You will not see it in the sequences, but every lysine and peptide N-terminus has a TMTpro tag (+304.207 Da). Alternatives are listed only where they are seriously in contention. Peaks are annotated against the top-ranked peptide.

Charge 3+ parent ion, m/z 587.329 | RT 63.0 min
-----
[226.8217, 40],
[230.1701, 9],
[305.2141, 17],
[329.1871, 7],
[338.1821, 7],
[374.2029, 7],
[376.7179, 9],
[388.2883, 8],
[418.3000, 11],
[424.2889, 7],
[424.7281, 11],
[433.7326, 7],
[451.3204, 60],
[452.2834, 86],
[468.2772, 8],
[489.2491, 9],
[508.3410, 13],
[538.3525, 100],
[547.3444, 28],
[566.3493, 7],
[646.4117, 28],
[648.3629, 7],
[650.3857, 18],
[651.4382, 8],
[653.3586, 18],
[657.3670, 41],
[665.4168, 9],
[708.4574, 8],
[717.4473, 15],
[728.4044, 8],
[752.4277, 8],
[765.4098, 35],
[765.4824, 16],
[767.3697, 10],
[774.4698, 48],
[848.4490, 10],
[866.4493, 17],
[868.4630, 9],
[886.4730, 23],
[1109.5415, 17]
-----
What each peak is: 451.3204 -> y(1) | 538.3525 -> y(2) | 651.4382 -> y(3) | 708.4574 -> y(4) | 765.4824 -> y(5) | 452.2834 -> b(1) | 650.3857 -> b(3) | 765.4098 -> b(4) | 866.4493 -> b(5) | 1109.5415 -> b(8) | 848.4490 -> b(5)-H2O | 424.2889 -> a(1) | 305.2141 -> tag ion
Likeliest peptide: FPTDTEGGLSK
Match probability: 99%
Molecular formula: C66[13C]14H128N14[15N]4O25; Matched intensity: 50%; Backbone bonds with an ion: 9 of 10; Source protein: Ribonuclease 3 (rnc, Q6MLR5); Residues: 66-76; Species: Bdellovibrio bacteriovorus
Probably co-isolated: IEVAGVGTAPNTGIR/3 at m/z 587.01, with 547.3444 -> b(2) | 646.4117 -> b(3) | 657.3670 -> y(6) | 717.4473 -> b(4) | 728.4044 -> y(7) | 774.4698 -> b(5) | 886.4730 -> y(9)

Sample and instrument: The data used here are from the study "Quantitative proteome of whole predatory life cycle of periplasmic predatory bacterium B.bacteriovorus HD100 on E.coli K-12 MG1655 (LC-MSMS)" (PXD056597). Sampled organism(s): Bdellovibrio bacteriovorus HD100. Sample conditions: strain: HD100 and K-12 MG1655; material: cell pellet; genotype: wild type; medium: Ca/HEPES buffer. Proteolytic enzyme: trypsin. For these measurements the instrument was Orbitrap Fusion Lumos.